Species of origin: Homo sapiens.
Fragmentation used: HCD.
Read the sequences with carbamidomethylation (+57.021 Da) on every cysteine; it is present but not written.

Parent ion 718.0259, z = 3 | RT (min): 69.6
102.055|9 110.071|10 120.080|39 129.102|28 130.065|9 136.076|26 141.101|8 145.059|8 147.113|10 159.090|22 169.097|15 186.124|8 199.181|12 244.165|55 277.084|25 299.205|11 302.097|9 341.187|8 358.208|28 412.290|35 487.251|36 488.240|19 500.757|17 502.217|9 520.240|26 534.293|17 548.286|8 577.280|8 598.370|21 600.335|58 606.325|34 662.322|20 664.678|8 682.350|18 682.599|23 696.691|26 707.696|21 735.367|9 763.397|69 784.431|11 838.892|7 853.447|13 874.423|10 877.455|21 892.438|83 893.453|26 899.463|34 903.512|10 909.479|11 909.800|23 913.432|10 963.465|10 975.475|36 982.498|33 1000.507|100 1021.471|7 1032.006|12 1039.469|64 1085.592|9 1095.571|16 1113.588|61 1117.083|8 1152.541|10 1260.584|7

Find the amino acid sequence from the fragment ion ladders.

Precursor m/z 718.0259 at 3+ works out to 2151.056 Da neutral mass.

The y series is read from the C-terminus and starts from water plus a proton (19.018):
y1 147.113: +128.095 = K
y2 244.165: +97.052 = P
y3 358.208: +114.043 = N
y4 487.251: +129.043 = E
y5 600.335: +113.084 = L/I
y6 763.397: +163.062 = Y
y7 892.438: +129.041 = E
y8 1039.469: +147.031 = M(+15.99)
Going from the last y ion to the whole peptide (MH+): 1112.59 = a stretch of undetermined residues

From the N-terminus, the b series, with one proton (1.007) as its origin:
b2 186.124: +185.117 = tentatively G + K, order unknown
b3 299.205: +113.081 = L/I
b4 412.290: +113.085 = L/I
b5 598.370: +186.080 = W
b 784.431: +186.061 = tentatively W, or A + D, or E + G, order unknown
b 899.463: +115.032 = D
b 1000.507: +101.044 = T
b 1113.588: +113.081 = L/I

Combined: (185.117 Da)LLW(186.061 Da)DTLM(+15.99)EYLENPK. These steps give only the mass of each gap. Read L as L or I.

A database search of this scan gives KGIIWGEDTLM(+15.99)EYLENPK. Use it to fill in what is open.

- KG: calculated 185.116, observed 185.117
- GE: calculated 186.064, observed 186.061
Peptide mass: 2151.056 Da (calculated).

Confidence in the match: 99%
Peak identities: 102.06 -> E immonium | 129.10 -> y1-H2O | 136.08 -> Y immonium | 141.10 -> b3-H2O^2 | 147.11 -> y1 | 159.09 -> W immonium | 169.10 -> b2-NH3 | 186.12 -> b2 | 244.17 -> y2 | 277.08 -> int(M(+15.99)E) | 299.21 -> b3 | 302.10 -> int(GED) | 358.21 -> y3 | 412.29 -> b4 | 487.25 -> y4 | 488.24 -> y8-CH4SO^2 | 500.76 -> b9^2 | 520.24 -> y8^2 | 548.29 -> b10-H2O^2 | 598.37 -> b5 | 600.34 -> y5 | 696.69 -> precursor-CH4SO^3 | 763.40 -> y6 | 784.43 -> b7 | 874.42 -> y7-H2O | 892.44 -> y7 | 899.46 -> b8 | 975.48 -> y8-CH4SO | 982.50 -> b9-H2O | 1000.51 -> b9 | 1021.47 -> y8-H2O | 1039.47 -> y8 | 1085.59 -> a10 | 1095.57 -> b10-H2O | 1113.59 -> b10